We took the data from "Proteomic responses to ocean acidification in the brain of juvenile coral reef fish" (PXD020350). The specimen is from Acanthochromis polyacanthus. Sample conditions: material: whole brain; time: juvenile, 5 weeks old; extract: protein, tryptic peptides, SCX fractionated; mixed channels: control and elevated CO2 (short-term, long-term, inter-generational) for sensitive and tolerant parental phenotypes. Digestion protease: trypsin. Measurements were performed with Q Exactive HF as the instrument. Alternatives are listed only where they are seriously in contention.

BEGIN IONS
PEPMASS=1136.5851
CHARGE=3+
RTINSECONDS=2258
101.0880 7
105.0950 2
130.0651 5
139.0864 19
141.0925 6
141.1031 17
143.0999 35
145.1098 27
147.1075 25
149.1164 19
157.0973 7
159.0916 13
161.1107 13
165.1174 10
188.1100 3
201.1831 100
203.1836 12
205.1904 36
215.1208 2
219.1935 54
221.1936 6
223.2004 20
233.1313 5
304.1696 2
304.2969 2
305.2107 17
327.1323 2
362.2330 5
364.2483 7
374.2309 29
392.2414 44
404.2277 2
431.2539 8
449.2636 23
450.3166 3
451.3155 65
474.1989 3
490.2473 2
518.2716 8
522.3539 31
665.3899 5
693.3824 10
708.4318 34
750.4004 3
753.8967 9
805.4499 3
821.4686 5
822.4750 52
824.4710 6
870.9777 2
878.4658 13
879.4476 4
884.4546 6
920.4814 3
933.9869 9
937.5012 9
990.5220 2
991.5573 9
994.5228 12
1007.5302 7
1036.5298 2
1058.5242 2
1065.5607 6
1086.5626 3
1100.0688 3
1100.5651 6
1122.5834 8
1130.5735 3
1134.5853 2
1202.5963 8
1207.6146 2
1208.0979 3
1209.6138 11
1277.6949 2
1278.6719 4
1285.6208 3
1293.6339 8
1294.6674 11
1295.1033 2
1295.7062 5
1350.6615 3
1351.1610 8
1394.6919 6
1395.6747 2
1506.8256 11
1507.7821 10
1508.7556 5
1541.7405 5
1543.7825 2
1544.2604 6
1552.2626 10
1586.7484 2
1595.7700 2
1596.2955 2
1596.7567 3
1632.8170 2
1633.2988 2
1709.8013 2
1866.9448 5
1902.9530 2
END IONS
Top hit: [iTRAQ8plex]-SGPFGQIFRPDNFVFGQSGAGN[Deamidated]NWAK[iTRAQ8plex] (uncertain) / [iTRAQ8plex]-SGPFGQLFRPDNFVFGQSGAGN[Deamidated]NWAK[iTRAQ8plex] (uncertain)
Leucine and isoleucine cannot be told apart here.
Neutral mass: 3406.733 Da
Identified fragments for the first candidate: 451.3155 y1, 522.3539 y2, 708.4318 y3, 822.4750 y4, 937.5012 y5, 994.5228 y6, 1065.5607 y7, 1122.5834 y8, 1209.6138 y9, 1394.6919 y11, 1541.7405 y12, 1508.7556 y25^2, 392.2414 b1, 449.2636 b2, 693.3824 b4, 750.4004 b5, 878.4658 b6, 991.5573 b7, 1506.8256 b11, 753.8967 b11^2, 884.4546 b13^2, 1866.9448 b14, 933.9869 b14^2, 1007.5302 b15^2, 1100.0688 b17^2, 1207.6146 b20^2, 1293.6339 b22^2, 1350.6615 b23^2, 805.4499 y4-17, 920.4814 y5-17, 431.2539 b2-18, 1277.6949 b9-17, 1134.5853 b18-18^2, 364.2483 a1, 665.3899 a4, 1130.5735 precursor-18^3, 474.1989 PDNF internal, 159.0916 imm. W, 305.2107 intact tag, 1100.5651 b17^2+i